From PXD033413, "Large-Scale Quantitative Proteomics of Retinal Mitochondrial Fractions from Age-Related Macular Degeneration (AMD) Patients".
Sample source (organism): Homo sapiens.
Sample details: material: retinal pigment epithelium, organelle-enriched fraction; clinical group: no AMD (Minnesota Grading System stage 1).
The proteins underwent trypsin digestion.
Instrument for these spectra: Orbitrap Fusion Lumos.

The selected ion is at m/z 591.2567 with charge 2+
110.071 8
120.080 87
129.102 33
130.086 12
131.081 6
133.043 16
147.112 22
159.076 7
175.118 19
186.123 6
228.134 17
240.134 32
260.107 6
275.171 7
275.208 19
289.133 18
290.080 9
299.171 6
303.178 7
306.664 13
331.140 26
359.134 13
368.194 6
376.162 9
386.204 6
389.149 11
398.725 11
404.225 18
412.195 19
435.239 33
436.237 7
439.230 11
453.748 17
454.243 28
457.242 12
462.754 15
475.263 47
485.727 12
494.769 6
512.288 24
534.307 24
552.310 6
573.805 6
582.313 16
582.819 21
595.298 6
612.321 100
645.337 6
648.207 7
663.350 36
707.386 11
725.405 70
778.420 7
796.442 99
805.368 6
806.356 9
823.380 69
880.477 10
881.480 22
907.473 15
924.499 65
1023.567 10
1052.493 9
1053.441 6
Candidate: D[Dehydrated]GGFC[Carbamidomethyl]EVC[Carbamidomethyl]KK (prob. 85%)
Elemental formula: C49H76N14O16S2; Theoretical neutral mass: 1180.5005 Da; Error: -1.4 ppm; Matched intensity: 35%; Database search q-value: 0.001; Taxon: Homo sapiens
Matched peaks:
120.080	imm. F
129.102	y1-18
130.086	y1-17
133.043	imm. C(cam)
147.112	y1
275.208	y2
331.140	a4
359.134	b4
389.149	int(C[Carbamidomethyl]EV)
412.195	y6^2
435.239	y3
485.727	y7^2
534.307	y4
645.337	y5-18
648.207	b6
663.350	y5
805.368	y6-18
806.356	y6-17
823.380	y6